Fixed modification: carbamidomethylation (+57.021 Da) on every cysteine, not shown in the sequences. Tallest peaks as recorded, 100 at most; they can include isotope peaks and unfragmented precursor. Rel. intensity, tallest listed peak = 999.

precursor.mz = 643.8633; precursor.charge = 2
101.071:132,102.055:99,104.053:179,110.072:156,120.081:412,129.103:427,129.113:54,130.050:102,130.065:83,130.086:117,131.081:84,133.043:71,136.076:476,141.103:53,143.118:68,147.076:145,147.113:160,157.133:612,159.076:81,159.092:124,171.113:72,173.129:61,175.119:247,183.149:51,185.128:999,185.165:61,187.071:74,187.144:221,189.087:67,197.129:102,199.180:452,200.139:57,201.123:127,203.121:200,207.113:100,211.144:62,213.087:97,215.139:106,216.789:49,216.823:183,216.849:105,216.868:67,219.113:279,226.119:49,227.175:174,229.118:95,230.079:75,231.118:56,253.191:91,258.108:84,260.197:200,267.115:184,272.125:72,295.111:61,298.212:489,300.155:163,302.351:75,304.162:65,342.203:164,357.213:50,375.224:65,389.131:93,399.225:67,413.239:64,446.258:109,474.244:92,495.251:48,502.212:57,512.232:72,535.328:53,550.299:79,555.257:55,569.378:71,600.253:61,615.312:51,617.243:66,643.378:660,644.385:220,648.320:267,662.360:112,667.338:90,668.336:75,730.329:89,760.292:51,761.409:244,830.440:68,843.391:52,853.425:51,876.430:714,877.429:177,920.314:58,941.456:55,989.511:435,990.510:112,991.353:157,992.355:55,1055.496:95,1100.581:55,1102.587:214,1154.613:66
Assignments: 147.113 (y1); 260.197 (y2); 375.224 (y3); 446.258 (y4); 648.320 (y6); 761.409 (y7); 876.430 (y8); 989.511 (y9); 1102.587 (y10); 185.128 (b2); 298.212 (b3); 129.103 (y1-H2O); 130.086 (y1-NH3); 357.213 (y3-H2O); 157.133 (a2); 300.155 (internal-ADL); 342.203 (internal-LID); 389.131 (internal-SDAD); 877.429 (y8 iso1); 990.510 (y9 iso1)
Ranked matches: {"ALLIDISDADLK": "99%"}
Calculated mass: 1285.7129 Da

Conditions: Organism of origin: Giardia duodenalis assemblage B. Trophozoite pellets lysed in 8 M urea, reduced, alkylated, acetone precipitated, trypsin digested; 500 ng injected in triplicate on EASY-nLC 1000 C18 60 min gradient, Q Exactive HF, top-15 data-dependent acquisition. Recorded for this sample: strain: WBC6; material: trophozoites; genotype: wild type (untransfected); medium: modified TYI-S-33. The digest was prepared with trypsin. For these measurements the instrument was Q Exactive HF and fragmentation was done by HCD.